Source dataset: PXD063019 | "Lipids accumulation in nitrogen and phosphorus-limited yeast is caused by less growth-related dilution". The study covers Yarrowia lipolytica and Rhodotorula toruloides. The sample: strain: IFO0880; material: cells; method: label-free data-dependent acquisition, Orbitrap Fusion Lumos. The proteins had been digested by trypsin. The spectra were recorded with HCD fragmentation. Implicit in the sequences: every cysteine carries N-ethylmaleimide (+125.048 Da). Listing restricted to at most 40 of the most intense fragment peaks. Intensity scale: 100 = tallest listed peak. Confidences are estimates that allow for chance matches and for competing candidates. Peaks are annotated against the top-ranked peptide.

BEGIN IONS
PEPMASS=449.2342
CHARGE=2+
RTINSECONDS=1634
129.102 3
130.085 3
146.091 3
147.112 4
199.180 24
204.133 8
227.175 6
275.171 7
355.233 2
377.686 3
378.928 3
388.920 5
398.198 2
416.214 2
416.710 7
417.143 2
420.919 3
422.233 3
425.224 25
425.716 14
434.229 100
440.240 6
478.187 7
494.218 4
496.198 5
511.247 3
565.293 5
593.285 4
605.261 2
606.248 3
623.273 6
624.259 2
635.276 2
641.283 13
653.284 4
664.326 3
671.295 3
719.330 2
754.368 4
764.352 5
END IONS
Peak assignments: [(147.112, "y1"), (671.295, "y6"), (227.175, "b2"), (355.233, "b3"), (494.218, "b4"), (593.285, "b5"), (664.326, "b6"), (129.102, "y1-H2O"), (130.085, "y1-NH3"), (653.284, "y6-H2O"), (199.180, "a2"), (565.293, "a5")]
Proposed sequence: LIQDVASK + an aluminium ion in place of three protons (+23.958 Da) (site open) [likely]
Measured neutral mass: 896.454 Da